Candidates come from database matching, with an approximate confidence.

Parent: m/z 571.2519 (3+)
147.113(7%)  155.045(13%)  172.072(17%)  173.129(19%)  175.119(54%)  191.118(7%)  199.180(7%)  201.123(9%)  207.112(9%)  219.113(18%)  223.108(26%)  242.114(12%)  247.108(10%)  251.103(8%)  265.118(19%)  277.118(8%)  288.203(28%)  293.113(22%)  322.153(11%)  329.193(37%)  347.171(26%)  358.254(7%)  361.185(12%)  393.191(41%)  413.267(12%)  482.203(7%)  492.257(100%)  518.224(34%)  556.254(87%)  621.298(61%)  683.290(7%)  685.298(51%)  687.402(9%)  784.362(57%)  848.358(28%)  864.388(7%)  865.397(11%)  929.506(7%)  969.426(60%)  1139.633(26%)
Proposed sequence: FAQPGSFEYEYAM[Oxidation]R
ID confidence: 99%
Chemical formula: C78H106N18O24S
Monoisotopic mass: 1710.7348 Da
Cleavages seen: 8 of 13
Protein match: Non-POU domain-containing octamer-binding protein (Nono, Q99K48)
Observed mass: 1710.734 Da
Explained peaks: y4-CH4SO (492.26) | y4 (556.25) | y5-CH4SO (621.30) | y6-CH4SO (784.36) | y1 (175.12) | y5 (685.30) | y3 (393.19) | y3-CH4SO (329.19) | PGSFE internal (518.22) | y6 (848.36) | b3 (347.17) | b2 (219.11) | PGS internal (242.11) | y2 (322.15) | b8 (864.39) | a2 (191.12) | y11^2 (683.29)

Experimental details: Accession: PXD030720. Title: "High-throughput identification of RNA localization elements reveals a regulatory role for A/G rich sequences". Organism: Mus musculus. Recorded for this sample: material: RNA pull-down eluate from differentiated neuronal cell lysate; extract: desthiobiotinylated RNA affinity purification. Enzyme used for proteolysis: trypsin. Instrument = Q Exactive HF. These are deconvoluted peaks, so an ion of higher charge, the precursor included, can appear at its 1+ m/z.